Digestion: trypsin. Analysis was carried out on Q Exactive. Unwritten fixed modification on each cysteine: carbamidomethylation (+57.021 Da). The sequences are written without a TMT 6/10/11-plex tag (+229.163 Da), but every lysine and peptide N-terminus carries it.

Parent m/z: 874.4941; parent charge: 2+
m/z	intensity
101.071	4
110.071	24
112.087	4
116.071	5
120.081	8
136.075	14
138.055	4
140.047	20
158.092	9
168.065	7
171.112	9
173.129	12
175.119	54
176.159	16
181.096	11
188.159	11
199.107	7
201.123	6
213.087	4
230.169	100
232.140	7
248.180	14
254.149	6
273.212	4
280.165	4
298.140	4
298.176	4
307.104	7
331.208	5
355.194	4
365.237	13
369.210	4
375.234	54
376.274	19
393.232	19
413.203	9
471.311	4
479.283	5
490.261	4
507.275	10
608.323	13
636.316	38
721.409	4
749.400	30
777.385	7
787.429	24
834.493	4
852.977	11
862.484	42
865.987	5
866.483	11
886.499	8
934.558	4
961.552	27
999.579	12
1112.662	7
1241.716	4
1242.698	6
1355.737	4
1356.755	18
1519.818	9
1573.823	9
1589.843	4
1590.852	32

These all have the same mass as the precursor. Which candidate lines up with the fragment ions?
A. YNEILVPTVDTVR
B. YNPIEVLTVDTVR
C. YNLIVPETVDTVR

Result: A, YNEILVPTVDTVR.

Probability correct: 99%
Fragment annotation: 112.09 -> imm(R-NH3), 136.08 -> imm(Y), 158.09 -> y1-NH3, 171.11 -> internal-PT-CO, 173.13 -> internal-TV-CO, 175.12 -> y1, 181.10 -> internal-PT-H2O, 199.11 -> internal-PT, 201.12 -> internal-TV, 230.17 -> intact tag, 280.17 -> internal-VPT-H2O, 298.18 -> internal-VPT, 365.24 -> a1, 375.23 -> y3, 393.23 -> b1, 413.20 -> internal-PTVD, 479.28 -> a2, 490.26 -> y4, 507.28 -> b2, 608.32 -> a3, 636.32 -> b3, 721.41 -> a4, 749.40 -> b4, 787.43 -> y7, 834.49 -> a5, 862.48 -> b5, 886.50 -> y8, 961.55 -> b6, 999.58 -> y9, 1112.66 -> y10, 1241.72 -> y11, 1355.74 -> y12